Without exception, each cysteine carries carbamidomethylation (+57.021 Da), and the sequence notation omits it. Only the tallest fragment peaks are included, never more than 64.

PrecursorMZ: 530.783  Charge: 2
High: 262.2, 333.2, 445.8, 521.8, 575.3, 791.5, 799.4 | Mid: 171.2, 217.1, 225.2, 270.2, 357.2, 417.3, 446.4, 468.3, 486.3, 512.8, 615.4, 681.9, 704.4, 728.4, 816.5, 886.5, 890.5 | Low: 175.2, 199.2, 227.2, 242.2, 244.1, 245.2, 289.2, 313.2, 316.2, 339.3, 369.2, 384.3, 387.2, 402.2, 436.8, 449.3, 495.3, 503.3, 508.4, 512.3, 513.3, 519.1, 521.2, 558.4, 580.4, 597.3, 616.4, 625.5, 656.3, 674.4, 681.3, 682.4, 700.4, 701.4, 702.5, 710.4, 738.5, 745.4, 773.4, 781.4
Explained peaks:
* 175.2 = y1
* 262.2 = y2
* 333.2 = y3
* 446.4 = y4
* 575.3 = y5
* 704.4 = y6
* 791.5 = y7
* 890.5 = y8
* 445.8 = y8^2
* 171.2 = b2
* 270.2 = b3
* 357.2 = b4
* 486.3 = b5
* 615.4 = b6
* 728.4 = b7
* 799.4 = b8
* 886.5 = b9
* 245.2 = y2-NH3
* 316.2 = y3-NH3
* 558.4 = y5-NH3
* 773.4 = y7-H2O
* 339.3 = b4-H2O
* 468.3 = b5-H2O
* 597.3 = b6-H2O
* 710.4 = b7-H2O
* 781.4 = b8-H2O
* 242.2 = a3
* 521.8 = parent-H2O^2
* 616.4 = b6 isotope
Hits:
1. GLVSEEIASR (0.99)
Formula: C44H77N13O17
Calculated mass: 1059.5560 Da
Protein's organism: Prymnesium parvum

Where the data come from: The sample comes from Prymnesium parvum. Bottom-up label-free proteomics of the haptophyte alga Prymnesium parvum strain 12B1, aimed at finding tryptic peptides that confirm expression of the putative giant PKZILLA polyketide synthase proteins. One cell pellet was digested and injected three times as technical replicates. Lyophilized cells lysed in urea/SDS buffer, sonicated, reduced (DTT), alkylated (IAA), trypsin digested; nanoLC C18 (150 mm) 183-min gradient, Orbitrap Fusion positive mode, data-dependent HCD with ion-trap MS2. The sample: strain: 12B1; material: lyophilized cell pellet; extract: tryptic peptides (urea/SDS lysate). Peptides were generated by digestion with trypsin. Spectra from Orbitrap Fusion, fragmentation method CID. Fragment masses are of low resolution, good to about 0.5 m/z.